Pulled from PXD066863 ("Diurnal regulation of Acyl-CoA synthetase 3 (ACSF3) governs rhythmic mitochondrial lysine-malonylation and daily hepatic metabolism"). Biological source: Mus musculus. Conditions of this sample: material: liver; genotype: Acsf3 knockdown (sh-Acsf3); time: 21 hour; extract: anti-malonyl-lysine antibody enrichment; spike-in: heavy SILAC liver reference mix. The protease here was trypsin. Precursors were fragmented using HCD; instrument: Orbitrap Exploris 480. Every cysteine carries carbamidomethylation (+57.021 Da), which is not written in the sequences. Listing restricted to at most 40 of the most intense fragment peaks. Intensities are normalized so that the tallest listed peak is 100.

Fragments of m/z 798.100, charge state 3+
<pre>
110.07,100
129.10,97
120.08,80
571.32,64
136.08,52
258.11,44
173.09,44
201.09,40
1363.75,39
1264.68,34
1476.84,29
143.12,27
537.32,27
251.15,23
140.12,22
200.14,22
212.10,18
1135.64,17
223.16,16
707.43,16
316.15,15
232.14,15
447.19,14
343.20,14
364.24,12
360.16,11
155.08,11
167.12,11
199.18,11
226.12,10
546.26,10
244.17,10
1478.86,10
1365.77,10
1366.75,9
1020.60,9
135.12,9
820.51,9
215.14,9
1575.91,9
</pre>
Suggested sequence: AEGISVEMVIVEDDSAFTVLK[Label:13C(6)]K[Label:13C(6)] 90%
Calculated mass: 2391.2646 Da | Intensity explained: 38% | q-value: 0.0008 | Protein: Triokinase/FMN cyclase (Tkfc, Q8VC30) | Taxon: Mus musculus | Observed mass: 2391.278 Da | Residues whose order the peaks leave open: A1-E2, I4-M8, D14-K22
Peak annotations:
m/z 1020.60: y9
m/z 1135.64: y10
m/z 1264.68: y11
m/z 1363.75: y12
m/z 1476.84: y13
m/z 1575.91: y14
m/z 201.09: b2
m/z 258.11: b3
m/z 135.12: y1-H2O
m/z 173.09: a2
m/z 316.15: internal-SVE
m/z 360.16: internal-VEM
m/z 447.19: internal-SVEM
m/z 120.08: imm. F